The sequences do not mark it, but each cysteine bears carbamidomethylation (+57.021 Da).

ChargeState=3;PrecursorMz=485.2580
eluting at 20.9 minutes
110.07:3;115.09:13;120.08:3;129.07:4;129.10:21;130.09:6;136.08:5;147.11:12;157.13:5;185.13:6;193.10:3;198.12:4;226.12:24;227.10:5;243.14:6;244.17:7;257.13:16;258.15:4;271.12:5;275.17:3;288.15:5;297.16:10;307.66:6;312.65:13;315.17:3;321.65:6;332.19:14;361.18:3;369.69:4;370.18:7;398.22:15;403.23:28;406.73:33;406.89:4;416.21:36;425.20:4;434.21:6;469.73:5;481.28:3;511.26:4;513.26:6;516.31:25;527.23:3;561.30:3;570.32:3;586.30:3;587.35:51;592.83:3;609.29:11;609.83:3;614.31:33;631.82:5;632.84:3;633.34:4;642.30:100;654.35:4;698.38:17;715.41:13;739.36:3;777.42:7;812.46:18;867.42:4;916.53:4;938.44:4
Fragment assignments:
147.11: y1 +K
275.17: y2 +Q
332.19: y3 +G
403.23: y4 +A
516.31: y5 +L
587.35: y6 +A
715.41: y7 +Q
812.46: y8 +P
406.73: y8^2
288.15: b2 +MR
416.21: b4 +AG
513.26: b5 +P
257.13: b5^2
642.30: b6 +E
321.65: b6^2
739.36: b7 +P
370.18: b7^2
867.42: b8 +Q
434.21: b8^2
938.44: b9 +A
469.73: b9^2
129.10: y1-18
130.09: y1-17
258.15: y2-17
315.17: y3-17
570.32: y6-17
698.38: y7-17
398.22: y8-17^2
271.12: b2-17
312.65: b6-18^2
361.18: b7-18^2
425.20: b8-18^2
614.31: a6
129.07: int(AG)
157.13: int(AL-28)
185.13: int(AL)
198.12: int(PQ-28)
226.12: int(PQ)
227.10: int(PE)
297.16: int(PQA)
481.28: int(PQALA)
Likeliest peptide: MRAGPEPQALAGQK
Estimated probability: 99%
Monoisotopic mass: 1452.7507 Da | Mass error: +1.0 ppm | Matched intensity: 84% | Bonds covered: 11 of 13 | Order taken from the database: M1-R2, A3-G4

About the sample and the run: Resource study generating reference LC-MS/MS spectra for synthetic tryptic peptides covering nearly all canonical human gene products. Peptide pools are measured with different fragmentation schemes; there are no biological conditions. Sample conditions: run type: standard. The fragmentation method was HCD. The peptides are synthetic standards.